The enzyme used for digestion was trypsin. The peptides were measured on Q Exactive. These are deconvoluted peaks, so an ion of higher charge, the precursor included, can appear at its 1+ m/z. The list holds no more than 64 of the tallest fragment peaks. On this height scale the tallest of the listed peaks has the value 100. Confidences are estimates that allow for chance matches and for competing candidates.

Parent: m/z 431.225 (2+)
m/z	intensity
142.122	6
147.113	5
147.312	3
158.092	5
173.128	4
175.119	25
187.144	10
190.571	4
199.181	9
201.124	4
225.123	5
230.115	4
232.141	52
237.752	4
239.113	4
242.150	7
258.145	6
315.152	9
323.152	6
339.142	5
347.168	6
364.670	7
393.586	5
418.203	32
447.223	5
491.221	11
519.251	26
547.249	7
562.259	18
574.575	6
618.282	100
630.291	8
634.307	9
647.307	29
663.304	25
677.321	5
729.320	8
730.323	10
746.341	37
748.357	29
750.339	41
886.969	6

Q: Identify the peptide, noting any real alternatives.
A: LTQTADGR
Match confidence: high

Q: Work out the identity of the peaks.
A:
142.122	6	?
147.113	5	?
147.312	3	?
158.092	5	y1-NH3
173.128	4	?
175.119	25	y1
187.144	10	a2
190.571	4	?
199.181	9	?
201.124	4	?
225.123	5	?
230.115	4	?
232.141	52	y2
237.752	4	?
239.113	4	?
242.150	7	?
258.145	6	?
315.152	9	y6-H2O++
323.152	6	?
339.142	5	?
347.168	6	y3
364.670	7	?
393.586	5	?
418.203	32	y4
447.223	5	?
491.221	11	?
519.251	26	y5
547.249	7	?
562.259	18	?
574.575	6	?
618.282	100	?
630.291	8	y6-NH3
634.307	9	?
647.307	29	y6
663.304	25	?
677.321	5	?
729.320	8	?
730.323	10	?
746.341	37	?
748.357	29	y7
750.339	41	?
886.969	6	?